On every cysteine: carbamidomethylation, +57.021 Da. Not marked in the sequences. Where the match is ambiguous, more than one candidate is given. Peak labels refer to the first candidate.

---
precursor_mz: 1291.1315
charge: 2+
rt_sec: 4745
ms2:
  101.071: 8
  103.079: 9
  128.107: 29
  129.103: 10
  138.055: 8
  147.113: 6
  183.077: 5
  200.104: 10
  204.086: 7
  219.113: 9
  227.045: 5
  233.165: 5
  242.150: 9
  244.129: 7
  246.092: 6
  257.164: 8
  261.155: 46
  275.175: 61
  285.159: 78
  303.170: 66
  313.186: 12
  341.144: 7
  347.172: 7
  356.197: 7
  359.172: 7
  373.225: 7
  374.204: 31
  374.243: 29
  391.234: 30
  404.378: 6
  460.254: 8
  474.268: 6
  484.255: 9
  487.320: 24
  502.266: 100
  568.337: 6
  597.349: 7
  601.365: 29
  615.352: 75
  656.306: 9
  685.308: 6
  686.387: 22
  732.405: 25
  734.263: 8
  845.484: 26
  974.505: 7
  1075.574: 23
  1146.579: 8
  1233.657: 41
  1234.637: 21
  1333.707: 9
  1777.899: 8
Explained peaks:
101.071 → Imm-Q
128.107 → a1
129.103 → y1-18
147.113 → y1
200.104 → AQ internal
219.113 → FA internal
242.150 → QL internal
244.129 → y2-17
246.092 → MN internal
261.155 → y2
275.175 → a2
285.159 → b2-18
303.170 → b2
313.186 → AQL internal
347.172 → FAQ internal
356.197 → b3-18
359.172 → LMN internal
374.204 → b3
374.243 → y3
460.254 → FAQL internal
474.268 → a4
484.255 → b4-18
487.320 → y4
502.266 → b4
597.349 → b5-18
601.365 → y5
615.352 → b5
686.387 → b6
732.405 → y6
845.484 → y7
1075.574 → y9
1233.657 → y11
Putative IDs:
- (ac)-LFAQLAGDDM(ox)EVSATELMNILNK (90%)
Error: +1.3 ppm | Matched intensity: 82% | Cleavages seen: 14 of 22 | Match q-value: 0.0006 | Protein: Calpain small subunit 1 (CAPNS1, P04632) | Organism: Homo sapiens | Neutral mass: 2580.248 Da | Stretches of unproven order: L1-F2, G7-V12, S13-A14, T15-E16

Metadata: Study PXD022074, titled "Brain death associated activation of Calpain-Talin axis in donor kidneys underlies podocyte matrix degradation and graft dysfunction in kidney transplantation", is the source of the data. The analysed material came from Homo sapiens. Recorded for this sample: run type: fraction series; material: kidney cortex biopsy, pooled; fraction: gel slice 18. Enzyme: trypsin. The spectra were recorded on Q Exactive HF.